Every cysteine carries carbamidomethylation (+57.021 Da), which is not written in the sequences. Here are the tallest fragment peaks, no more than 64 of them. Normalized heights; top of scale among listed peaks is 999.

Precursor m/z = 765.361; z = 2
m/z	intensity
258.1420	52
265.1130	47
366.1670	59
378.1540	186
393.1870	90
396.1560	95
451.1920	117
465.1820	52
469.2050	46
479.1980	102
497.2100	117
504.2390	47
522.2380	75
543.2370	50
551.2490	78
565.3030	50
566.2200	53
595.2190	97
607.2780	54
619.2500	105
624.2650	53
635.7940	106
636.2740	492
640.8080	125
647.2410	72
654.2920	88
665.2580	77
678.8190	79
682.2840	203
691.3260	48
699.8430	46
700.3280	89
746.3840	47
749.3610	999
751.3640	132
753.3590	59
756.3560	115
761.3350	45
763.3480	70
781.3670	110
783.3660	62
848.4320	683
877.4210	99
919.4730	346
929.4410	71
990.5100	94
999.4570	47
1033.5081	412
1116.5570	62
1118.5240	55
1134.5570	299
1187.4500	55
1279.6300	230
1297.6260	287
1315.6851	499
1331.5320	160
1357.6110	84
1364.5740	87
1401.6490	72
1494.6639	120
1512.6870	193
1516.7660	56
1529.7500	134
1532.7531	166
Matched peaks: {"int TYT": 366.1670, "b3-H2O": 378.1540, "y3": 393.1870, "b3": 396.1560, "b4-H2O": 479.1980, "b4": 497.2100, "y4": 522.2380, "y5-NH3": 619.2500, "y5": 636.2740, "y11-NH3++": 640.8080, "a6": 654.2920, "b6-NH3": 665.2580, "b6": 682.2840, "y12-NH3++": 691.3260, "y12++": 699.8430, "y6": 749.3610, "a7": 753.3590, "parent-H2O++": 756.3560, "b7-H2O": 763.3480, "b7": 781.3670, "y7": 848.4320, "b8-NH3": 877.4210, "y8": 919.4730, "y9": 1033.5081, "y10-H2O": 1116.5570, "y10": 1134.5570, "y11-H2O": 1279.6300, "y11": 1297.6260}
Candidate: MTYTNAVLNESMR - 0.99
Mods: none
Intensity explained: 63%
Cleavages seen: 10 of 12
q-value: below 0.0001
Observed mass: 1528.707 Da
Residues whose order the peaks leave open: S11-R13

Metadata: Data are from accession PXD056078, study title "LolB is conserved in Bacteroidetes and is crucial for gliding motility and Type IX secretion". In terms of species, the sample is from Flavobacterium johnsoniae. Enzyme used for proteolysis: trypsin. Instrument for these spectra: timsTOF Pro.